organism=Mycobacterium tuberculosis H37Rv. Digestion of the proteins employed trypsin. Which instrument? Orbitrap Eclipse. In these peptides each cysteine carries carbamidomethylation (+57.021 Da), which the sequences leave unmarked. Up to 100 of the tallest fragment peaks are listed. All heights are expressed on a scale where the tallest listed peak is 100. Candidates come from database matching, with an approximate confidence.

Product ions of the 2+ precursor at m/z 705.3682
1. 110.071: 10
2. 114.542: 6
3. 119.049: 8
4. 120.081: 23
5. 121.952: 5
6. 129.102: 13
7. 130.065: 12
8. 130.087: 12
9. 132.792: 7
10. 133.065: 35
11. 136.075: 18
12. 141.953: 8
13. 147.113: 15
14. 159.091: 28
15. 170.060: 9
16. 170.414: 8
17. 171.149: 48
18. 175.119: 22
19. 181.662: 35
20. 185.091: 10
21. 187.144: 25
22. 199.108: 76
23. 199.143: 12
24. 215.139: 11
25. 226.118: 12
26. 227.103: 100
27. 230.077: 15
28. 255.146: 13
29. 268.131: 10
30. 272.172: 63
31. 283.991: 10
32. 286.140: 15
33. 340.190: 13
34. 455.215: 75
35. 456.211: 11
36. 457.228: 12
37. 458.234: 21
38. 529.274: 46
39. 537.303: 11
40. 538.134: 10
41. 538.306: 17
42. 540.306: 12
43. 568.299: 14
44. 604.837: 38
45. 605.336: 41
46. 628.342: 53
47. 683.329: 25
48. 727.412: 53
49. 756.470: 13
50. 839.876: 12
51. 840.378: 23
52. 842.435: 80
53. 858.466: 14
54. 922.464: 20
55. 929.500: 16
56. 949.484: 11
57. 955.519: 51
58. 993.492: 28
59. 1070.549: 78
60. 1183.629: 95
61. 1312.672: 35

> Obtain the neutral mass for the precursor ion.
Evaluating 2 × (m/z − 1.00728) gives 1408.722 Da.

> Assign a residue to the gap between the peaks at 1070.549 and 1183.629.
Here the gap is 113.080, a match for leucine or isoleucine (L/I) with its residue mass of 113.084.

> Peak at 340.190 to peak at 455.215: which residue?
Here the gap is 115.025, a match for aspartate (D) with its residue mass of 115.027.

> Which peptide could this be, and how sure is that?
{"PEIDLDVVAGEPR": "very strong, 99%"}

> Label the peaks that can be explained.
  175.12 y1
  272.17 y2
  458.23 y4
  529.27 y5
  628.34 y6
  727.41 y7
  842.44 y8
  955.52 y9
  1070.55 y10
  1183.63 y11
  1312.67 y12
  227.10 b2
  340.19 b3
  455.22 b4
  568.30 b5
  683.33 b6
  255.15 y2-NH3
  199.11 a2
  540.31 a5
  171.15 internal VV-CO
  199.14 internal VV
  457.23 internal IDLD

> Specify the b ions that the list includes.
b2, b3, b4, b5 and b6.